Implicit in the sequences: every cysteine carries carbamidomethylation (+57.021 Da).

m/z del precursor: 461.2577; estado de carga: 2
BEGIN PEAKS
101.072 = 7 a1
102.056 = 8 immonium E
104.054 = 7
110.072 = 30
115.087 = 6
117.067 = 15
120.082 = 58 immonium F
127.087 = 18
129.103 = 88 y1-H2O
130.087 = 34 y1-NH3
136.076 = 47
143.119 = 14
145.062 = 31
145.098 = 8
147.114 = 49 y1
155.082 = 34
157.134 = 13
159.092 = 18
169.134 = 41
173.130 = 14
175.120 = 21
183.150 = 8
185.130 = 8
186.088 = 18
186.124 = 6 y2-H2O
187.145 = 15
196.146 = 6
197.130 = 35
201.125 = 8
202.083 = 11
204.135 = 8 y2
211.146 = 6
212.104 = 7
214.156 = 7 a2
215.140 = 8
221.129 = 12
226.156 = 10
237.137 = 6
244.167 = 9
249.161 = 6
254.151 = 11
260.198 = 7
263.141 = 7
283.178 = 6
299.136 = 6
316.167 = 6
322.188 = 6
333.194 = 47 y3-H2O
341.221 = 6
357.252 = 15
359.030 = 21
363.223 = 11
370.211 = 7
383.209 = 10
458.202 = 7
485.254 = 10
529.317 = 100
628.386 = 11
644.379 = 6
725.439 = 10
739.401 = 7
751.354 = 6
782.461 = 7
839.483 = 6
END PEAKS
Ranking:
1) QLIESFGK | 90%
Elemental formula: C42H68N10O13
Calculated mass: 920.4967 Da
Bonds covered: 2 of 7
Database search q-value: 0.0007
Protein's organism: Candida albicans
Residues whose order the peaks leave open: Q1-F6

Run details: Sample: Candida albicans. Digested with trypsin. Setup: LTQ Orbitrap Elite, HCD.